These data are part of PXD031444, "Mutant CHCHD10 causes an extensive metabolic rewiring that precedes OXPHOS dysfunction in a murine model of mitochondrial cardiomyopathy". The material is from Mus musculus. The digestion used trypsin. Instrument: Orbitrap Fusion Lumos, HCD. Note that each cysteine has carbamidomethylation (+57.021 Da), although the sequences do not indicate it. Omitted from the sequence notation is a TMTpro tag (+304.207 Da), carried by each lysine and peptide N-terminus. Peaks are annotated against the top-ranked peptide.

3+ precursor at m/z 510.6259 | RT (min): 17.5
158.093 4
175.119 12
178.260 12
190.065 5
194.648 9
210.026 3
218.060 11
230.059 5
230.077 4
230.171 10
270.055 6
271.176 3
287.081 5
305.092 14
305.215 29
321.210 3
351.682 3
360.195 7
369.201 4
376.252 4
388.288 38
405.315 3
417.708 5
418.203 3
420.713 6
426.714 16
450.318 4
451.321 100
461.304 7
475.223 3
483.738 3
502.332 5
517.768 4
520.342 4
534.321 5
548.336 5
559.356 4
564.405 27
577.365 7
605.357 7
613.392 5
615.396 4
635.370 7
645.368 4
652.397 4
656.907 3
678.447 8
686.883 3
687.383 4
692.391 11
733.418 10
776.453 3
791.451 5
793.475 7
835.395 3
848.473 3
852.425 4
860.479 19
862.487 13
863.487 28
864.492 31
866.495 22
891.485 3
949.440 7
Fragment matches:
305.215  whole tag
360.195  b3-H2O++
369.201  b3++
417.708  b4-H2O++
418.203  b4-NH3++
426.714  b4++
451.321  y1
475.223  b5-NH3++
483.738  b5++
564.405  y2
678.447  y3
776.453  y4-NH3
793.475  y4
835.395  b4-NH3
852.425  b4
949.440  b5-NH3
Best match: M(+15.99)ERDNLK [near certain]
Chemical formula: C52[13C]14H114N14[15N]4O20S
Precursor mass error: +2.0 ppm
Share of listed intensity explained: 37%
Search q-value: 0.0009
Source protein: RILP-like protein 2 (Rilpl2, Q99LE1)
Position in protein: 81-87
Precursor neutral mass: 1528.856 Da
Probable second peptide in the scan: ASAAQLR [z=2] - y1 175.119, b3 534.321, b4 605.357, y6 645.368, b5 733.418